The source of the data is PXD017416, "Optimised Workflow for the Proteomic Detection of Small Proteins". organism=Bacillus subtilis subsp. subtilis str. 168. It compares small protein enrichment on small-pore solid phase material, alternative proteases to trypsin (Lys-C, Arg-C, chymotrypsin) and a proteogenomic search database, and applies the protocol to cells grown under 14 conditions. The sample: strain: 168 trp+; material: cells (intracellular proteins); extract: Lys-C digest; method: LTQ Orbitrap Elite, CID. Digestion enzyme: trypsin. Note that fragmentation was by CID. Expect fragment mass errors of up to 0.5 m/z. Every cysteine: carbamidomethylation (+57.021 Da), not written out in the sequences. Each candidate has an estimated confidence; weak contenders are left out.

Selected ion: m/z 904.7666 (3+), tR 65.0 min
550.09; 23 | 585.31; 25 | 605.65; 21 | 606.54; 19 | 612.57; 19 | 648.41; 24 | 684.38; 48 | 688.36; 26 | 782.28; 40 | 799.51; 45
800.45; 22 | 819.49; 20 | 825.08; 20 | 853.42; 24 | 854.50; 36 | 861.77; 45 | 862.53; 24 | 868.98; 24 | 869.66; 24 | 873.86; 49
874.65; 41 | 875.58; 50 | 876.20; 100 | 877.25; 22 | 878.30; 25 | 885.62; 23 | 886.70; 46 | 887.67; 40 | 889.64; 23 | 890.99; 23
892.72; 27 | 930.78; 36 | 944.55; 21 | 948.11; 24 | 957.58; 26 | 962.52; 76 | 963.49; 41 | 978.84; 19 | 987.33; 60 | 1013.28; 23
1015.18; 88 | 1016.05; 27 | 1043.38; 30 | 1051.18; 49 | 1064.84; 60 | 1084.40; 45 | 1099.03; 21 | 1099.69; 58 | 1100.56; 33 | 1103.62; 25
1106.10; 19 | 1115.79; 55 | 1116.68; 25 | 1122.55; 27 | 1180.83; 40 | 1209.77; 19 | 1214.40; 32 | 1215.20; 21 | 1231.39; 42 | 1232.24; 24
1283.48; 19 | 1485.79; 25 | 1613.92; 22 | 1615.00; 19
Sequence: (-17.03)-QEEIEQLIRSFEQHYDVSYTSK
Certainty: secure, 99%
PTMs: cyclisation to pyroglutamate on the N-terminus; Molecular formula: C120H178N30O42; Calculated monoisotopic mass: 2711.2715 Da; Precursor mass error: +2.4 ppm; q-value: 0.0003; From protein: Uncharacterized protein YvzF (yvzF, C0H3R3); Position in protein: 10-31; Protein's organism: Bacillus subtilis; Neutral mass: 2711.278 Da; Order not shown by the fragments: Q1-E2, E3-I4, F11-E12, S18-S21
Peaks accounted for:
550.09; 23 <?> | 585.31; 25 <y5> | 605.65; 21 <b10^2> | 606.54; 19 <?> | 612.57; 19 <?> | 648.41; 24 <?> | 684.38; 48 <y6> | 688.36; 26 <?> | 782.28; 40 <?> | 799.51; 45 <y7>
800.45; 22 <y7 isotope> | 819.49; 20 <?> | 825.08; 20 <y20^3> | 853.42; 24 <b7> | 854.50; 36 <?> | 861.77; 45 <?> | 862.53; 24 <?> | 868.98; 24 <?> | 869.66; 24 <?> | 873.86; 49 <y14^2>
874.65; 41 <?> | 875.58; 50 <?> | 876.20; 100 <b14^2> | 877.25; 22 <?> | 878.30; 25 <?> | 885.62; 23 <?> | 886.70; 46 <?> | 887.67; 40 <?> | 889.64; 23 <?> | 890.99; 23 <?>
892.72; 27 <?> | 930.78; 36 <y15^2> | 944.55; 21 <y8-H2O> | 948.11; 24 <?> | 957.58; 26 <b15^2> | 962.52; 76 <y8> | 963.49; 41 <y8 isotope> | 978.84; 19 <?> | 987.33; 60 <y16^2> | 1013.28; 23 <?>
1015.18; 88 <b16^2> | 1016.05; 27 <?> | 1043.38; 30 <?> | 1051.18; 49 <y17^2> | 1064.84; 60 <b17^2> | 1084.40; 45 <?> | 1099.03; 21 <?> | 1099.69; 58 <y9> | 1100.56; 33 <y9 isotope> | 1103.62; 25 <?>
1106.10; 19 <?> | 1115.79; 55 <y18^2> | 1116.68; 25 <?> | 1122.55; 27 <b9> | 1180.83; 40 <b19-H2O^2> | 1209.77; 19 <b10> | 1214.40; 32 <?> | 1215.20; 21 <?> | 1231.39; 42 <?> | 1232.24; 24 <?>
1283.48; 19 <b21^2> | 1485.79; 25 <b12> | 1613.92; 22 <b13> | 1615.00; 19 <b13 isotope>